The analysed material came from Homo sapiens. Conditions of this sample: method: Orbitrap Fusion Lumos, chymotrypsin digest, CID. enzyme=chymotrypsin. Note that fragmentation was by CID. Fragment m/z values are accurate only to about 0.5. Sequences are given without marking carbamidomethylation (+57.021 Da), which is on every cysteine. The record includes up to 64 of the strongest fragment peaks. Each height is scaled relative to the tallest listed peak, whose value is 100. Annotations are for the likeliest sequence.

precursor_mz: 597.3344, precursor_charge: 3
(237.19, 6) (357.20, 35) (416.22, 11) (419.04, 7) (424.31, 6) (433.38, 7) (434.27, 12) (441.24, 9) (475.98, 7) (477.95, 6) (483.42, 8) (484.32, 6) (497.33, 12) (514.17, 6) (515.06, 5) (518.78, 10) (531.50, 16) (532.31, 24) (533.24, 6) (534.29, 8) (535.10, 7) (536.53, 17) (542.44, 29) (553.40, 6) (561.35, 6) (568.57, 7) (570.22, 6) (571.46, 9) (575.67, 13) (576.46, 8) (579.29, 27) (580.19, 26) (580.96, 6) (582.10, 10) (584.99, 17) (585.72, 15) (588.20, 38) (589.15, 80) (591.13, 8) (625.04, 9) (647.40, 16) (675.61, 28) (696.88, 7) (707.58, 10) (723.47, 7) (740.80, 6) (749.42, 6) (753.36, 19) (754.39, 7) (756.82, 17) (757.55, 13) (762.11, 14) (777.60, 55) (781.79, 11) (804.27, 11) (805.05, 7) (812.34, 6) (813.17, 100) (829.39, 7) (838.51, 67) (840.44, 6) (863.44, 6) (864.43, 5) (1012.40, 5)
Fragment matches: 237.19 y2 +AF | 441.24 y4 +GM(+15.99) | 840.44 y8 | 477.95 y9^2 +N | 534.29 y10^2 +L | 647.40 y12^2 +PE | 753.36 y14^2 +VI | 497.33 b5 | 723.47 b7 +PE | 419.04 b8^2 +L | 475.98 b9^2 +N | 568.57 b11^2 +GK | 625.04 b12^2 +L | 675.61 b13^2 +T | 777.60 b15^2 +GM(+15.99) | 518.78 b15^3 | 813.17 b16^2 +A | 542.44 y5 or b16^3
Likeliest peptide: VGKVIPELNGKLTGM(+15.99)AF [very high]
Molecular formula: C81H136N20O23S
Monoisotopic mass: 1788.9808 Da
Mass error: +0.3 ppm
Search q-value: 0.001
Source protein: Glyceraldehyde-3-phosphate dehydrogenase (GAPDH, P04406)
Species: Homo sapiens
Neutral mass: 1788.981 Da
Order not shown by the fragments: V1-K3, V4-I5, P6-E7, G10-K11, G14-M15